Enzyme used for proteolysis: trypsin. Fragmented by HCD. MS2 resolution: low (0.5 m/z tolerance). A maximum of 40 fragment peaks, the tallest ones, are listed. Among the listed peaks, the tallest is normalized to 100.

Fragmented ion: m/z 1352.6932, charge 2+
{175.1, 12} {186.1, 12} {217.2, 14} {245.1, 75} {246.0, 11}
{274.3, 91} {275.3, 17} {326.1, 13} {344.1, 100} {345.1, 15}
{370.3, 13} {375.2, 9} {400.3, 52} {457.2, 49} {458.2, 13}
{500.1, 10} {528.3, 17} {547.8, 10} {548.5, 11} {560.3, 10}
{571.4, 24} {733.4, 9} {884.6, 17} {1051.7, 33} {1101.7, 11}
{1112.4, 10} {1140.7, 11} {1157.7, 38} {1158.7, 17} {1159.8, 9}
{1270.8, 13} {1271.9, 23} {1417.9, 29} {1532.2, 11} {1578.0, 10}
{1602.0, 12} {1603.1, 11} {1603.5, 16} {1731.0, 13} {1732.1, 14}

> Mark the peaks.
y1	175.1
y4	400.3
y5	528.3
y8	884.6
y11	1157.7
y12	1270.8
y13	1417.9
y15	1602.0
y16	1731.0
b2	245.1
b3	344.1
b4	457.2
y11-NH3	1140.7
b3-H2O	326.1
a2	217.2
b4 13C	458.2
y11 13C	1158.7
y15 13C	1603.1
y16 13C	1732.1

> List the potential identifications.
DEVLFPSWEALFLGSEGWLKPGAR, 0.99

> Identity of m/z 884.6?
The ion observed at m/z 884.6 is y8. It represents the last 8 residues (GWLKPGAR), charge 1+.

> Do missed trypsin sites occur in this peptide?
It has none.

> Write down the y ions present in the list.
y1, y4, y5, y8, y11, y12, y13, y15 and y16.